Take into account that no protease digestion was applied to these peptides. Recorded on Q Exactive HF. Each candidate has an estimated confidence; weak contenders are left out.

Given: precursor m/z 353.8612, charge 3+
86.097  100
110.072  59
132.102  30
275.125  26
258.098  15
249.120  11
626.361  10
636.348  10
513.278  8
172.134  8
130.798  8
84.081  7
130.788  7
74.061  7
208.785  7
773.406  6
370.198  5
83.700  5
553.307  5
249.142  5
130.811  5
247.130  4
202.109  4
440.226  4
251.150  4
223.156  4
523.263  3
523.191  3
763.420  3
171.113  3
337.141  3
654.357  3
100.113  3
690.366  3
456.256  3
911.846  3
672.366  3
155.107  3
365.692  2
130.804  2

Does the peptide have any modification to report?
Modifications to report: none.

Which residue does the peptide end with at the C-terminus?
That is leucine or isoleucine (L/I).

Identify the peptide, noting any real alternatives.
HHIGREPTL
Confidence: confident, 99%

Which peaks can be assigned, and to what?
74.06 is Imm-T, 86.10 is Imm-L/I, 110.07 is Imm-H, 132.10 is y1+, 171.11 is int(IG), 223.16 is int(HI-CO), 247.13 is a2+, 251.15 is int(HI), 275.13 is b2+, 365.69 is b6++, 370.20 is b3-H2O+, 440.23 is int(GREP), 456.26 is int(IGRE), 654.36 is y6-H2O+, 672.37 is y6+

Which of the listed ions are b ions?
b2 and b6.

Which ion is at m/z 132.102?
The ion observed at m/z 132.102 is y1+. It represents the last residue (L), charge 1+.

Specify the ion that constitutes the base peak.
The peak at m/z 86.097 belongs to Imm-L/I, i.e. the immonium ion of leucine or isoleucine.

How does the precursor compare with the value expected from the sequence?
Theoretical m/z = 353.8613, thus error = -0.3 ppm.